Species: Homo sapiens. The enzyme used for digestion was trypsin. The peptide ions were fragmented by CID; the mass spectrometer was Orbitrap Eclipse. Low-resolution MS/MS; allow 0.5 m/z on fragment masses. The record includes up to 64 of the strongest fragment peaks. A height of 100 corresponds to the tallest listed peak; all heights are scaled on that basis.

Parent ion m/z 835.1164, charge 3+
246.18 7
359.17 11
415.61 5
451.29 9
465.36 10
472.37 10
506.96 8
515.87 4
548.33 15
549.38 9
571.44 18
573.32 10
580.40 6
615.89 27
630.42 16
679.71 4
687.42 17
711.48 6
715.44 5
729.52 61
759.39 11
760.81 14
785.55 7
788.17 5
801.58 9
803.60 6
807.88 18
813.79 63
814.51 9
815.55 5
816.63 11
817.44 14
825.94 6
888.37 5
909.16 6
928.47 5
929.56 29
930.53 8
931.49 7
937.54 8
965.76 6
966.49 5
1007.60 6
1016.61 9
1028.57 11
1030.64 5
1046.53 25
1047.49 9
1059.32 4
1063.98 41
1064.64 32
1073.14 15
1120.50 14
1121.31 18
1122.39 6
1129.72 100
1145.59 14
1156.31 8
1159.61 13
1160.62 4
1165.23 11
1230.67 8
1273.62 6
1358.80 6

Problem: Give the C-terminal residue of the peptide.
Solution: R, that is, arginine.

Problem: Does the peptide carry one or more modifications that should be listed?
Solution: Yes. Present: a TMTpro tag on the N-terminus.

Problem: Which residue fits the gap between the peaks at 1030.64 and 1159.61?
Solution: The observed gap, 128.97, agrees with the residue mass of glutamate (E), 129.04.

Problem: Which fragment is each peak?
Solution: [(246.18, "y(2)+"), (359.17, "y(3)+"), (472.37, "y(4)+"), (630.42, "y(6)+"), (687.42, "y(7)+"), (1046.53, "y(10)+"), (1145.59, "y(11)+"), (1273.62, "y(12)+"), (788.17, "y(15)++"), (759.39, "b(4)+"), (465.36, "b(6)++"), (1030.64, "b(7)+"), (1159.61, "b(8)+"), (1230.67, "b(9)+"), (615.89, "b(9)++"), (1358.80, "b(10)+"), (729.52, "b(11)++"), (909.16, "b(14)++"), (937.54, "b(15)++"), (1016.61, "b(17)++"), (1073.14, "b(18)++"), (1129.72, "b(19)++"), (1165.23, "b(20)++"), (928.47, "b(15)-H2O++"), (1007.60, "b(17)-H2O++"), (1063.98, "b(18)-H2O++"), (1120.50, "b(19)-H2O++"), (1156.31, "b(20)-H2O++"), (573.32, "y(5)+ or y(11)++"), (929.56, "b(6)+ or y(18)++"), (1047.49, "y(10)+ 13C"), (1160.62, "b(8)+ 13C")]

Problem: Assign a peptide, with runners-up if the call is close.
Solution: (tmtpro)-NVQLAVTEAQVDDEGGTLIAR - firm

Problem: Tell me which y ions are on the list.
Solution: y2, y3, y4, y6, y7, y10, y11, y12 and y15.